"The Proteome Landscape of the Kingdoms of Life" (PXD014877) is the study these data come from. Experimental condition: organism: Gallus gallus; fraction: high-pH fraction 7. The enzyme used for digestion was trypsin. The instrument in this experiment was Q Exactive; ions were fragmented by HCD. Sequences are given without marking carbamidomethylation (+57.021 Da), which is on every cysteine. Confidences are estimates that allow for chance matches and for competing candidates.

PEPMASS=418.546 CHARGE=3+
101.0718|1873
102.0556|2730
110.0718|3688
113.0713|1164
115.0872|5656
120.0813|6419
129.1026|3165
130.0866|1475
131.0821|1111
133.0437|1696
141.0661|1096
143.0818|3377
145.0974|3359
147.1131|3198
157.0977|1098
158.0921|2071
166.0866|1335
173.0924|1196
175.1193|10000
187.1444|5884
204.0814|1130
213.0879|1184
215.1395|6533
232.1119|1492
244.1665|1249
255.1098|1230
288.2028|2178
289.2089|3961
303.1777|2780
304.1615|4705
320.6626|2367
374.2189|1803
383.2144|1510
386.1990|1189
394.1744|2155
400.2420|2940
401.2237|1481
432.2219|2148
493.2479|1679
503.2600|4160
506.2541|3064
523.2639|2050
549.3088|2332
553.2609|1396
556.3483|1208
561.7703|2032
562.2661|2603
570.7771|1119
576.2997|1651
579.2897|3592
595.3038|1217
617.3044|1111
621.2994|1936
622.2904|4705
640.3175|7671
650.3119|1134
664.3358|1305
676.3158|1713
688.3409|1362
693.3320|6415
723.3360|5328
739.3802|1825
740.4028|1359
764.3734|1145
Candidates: {"LEGTNVHEAQR": "99%"}
Molecular formula: C51H84N18O19
Monoisotopic mass: 1252.6160 Da
Source protein: Succinate--CoA ligase [GDP-forming] subunit beta, mitochondrial (SUCLG2, Q5ZL37)
Position in protein: 393-403
Organism: Gallus gallus
Order taken from the database: G3-N5
Ions assigned:
101.0718	immonium Q
102.0556	immonium E
110.0718	immonium H
158.0921	y1-17
175.1193	y1
215.1395	a2
303.1777	y2
320.6626	y5^2+
374.2189	y3
503.2600	y4
506.2541	y9^2+
561.7703	y10-18^2+
562.2661	y10-17^2+
570.7771	y10^2+
640.3175	y5
739.3802	y6